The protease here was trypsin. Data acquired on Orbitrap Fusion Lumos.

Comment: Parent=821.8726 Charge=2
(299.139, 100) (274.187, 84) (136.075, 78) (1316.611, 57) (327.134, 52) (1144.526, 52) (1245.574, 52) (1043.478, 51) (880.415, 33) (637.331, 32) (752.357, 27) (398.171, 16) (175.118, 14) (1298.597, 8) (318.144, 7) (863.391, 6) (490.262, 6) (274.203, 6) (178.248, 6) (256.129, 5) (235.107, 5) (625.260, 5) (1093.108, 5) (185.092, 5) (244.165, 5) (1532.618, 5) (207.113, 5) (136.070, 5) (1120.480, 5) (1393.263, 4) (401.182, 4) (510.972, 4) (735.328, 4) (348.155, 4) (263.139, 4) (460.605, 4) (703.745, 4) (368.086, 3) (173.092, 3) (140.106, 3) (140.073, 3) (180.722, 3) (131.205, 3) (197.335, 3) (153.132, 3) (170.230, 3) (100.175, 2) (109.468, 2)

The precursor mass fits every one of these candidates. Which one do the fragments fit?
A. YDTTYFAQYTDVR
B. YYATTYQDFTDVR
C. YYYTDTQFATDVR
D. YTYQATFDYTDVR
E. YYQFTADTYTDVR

Option B. Count the b and y ions that match: 3 for A, 12 for B, 5 for C, 3 for D and 5 for E.

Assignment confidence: confident, 99%
Ions assigned: y1 = 175.118, y2 = 274.187, y4 = 490.262, y5 = 637.331, y6 = 752.357, y7 = 880.415, y8 = 1043.478, y9 = 1144.526, y10 = 1245.574, y11 = 1316.611, b2 = 327.134, b3 = 398.171, y6-NH3 = 735.328, y7-NH3 = 863.391, y11-H2O = 1298.597, a2 = 299.139, internal AT = 173.092, internal YA-CO = 207.113, internal YA = 235.107, imm(Y) = 136.075